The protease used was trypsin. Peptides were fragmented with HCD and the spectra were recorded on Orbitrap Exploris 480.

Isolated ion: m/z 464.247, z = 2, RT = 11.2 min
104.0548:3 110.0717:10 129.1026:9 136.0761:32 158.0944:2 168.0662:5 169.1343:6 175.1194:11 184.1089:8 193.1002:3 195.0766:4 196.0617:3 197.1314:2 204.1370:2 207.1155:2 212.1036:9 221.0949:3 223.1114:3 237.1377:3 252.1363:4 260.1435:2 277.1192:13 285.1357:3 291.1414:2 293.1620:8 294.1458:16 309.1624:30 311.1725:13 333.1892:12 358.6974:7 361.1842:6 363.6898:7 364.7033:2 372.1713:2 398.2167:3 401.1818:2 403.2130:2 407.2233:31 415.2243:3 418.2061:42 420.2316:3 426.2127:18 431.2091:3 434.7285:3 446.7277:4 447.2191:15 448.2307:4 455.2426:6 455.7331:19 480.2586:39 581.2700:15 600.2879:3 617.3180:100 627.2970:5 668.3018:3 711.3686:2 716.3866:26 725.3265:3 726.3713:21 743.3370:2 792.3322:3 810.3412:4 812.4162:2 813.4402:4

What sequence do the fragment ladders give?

Given a precursor m/z of 464.247 and a charge of 2+, the neutral mass equals 926.479 Da.

Start at 19.018 (water plus a proton) and follow the y series from the C-terminus:
y1 175.1194: +156.1016 = R
y3 333.1892: +158.0698 = a gap (could be A + S, or G + T, in either order)
y4 480.2586: +147.0694 = F
y5 617.3180: +137.0594 = H
y6 716.3866: +99.0686 = V
y7 813.4402: +97.0536 = P
Whole peptide (MH+) minus the last y ion: 114.05 = N

The b-ion series, read from the N-terminus, with a start of 1.007 (one proton):
b2 212.1036: +211.0963 = a gap (could be N + P, in either order)
b3 311.1725: +99.0689 = V
b4 448.2307: +137.0582 = H

Reading, N- to C-terminus: NPVHF{158.0698}R (unresolved stretches are given as masses).

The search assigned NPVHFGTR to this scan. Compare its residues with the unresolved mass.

Gap 158.0698 -> GT (158.069)
Whole peptide: calculated 926.472 Da, measured 926.479.

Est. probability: 99%
Peak identities:
m/z 175.1194: y1
m/z 333.1892: y3
m/z 480.2586: y4
m/z 617.3180: y5
m/z 309.1624: y5^2
m/z 716.3866: y6
m/z 358.6974: y6^2
m/z 813.4402: y7
m/z 407.2233: y7^2
m/z 212.1036: b2
m/z 311.1725: b3
m/z 448.2307: b4
m/z 158.0944: y1-17
m/z 600.2879: y5-17
m/z 398.2167: y7-18^2
m/z 195.0766: b2-17
m/z 293.1620: b3-18
m/z 294.1458: b3-17
m/z 431.2091: b4-17
m/z 184.1089: a2
m/z 455.2426: p-18^2
m/z 455.7331: p-17^2
m/z 237.1377: int. VH
m/z 285.1357: int. HF
m/z 110.0717: immonium H
Further peaks fit a co-eluting peptide: MKGYADGSYGGER/3 at m/z 464.21, with b2 260.1435, y3 361.1842, y4 418.2061, y5 581.2700, y6 668.3018, y7 725.3265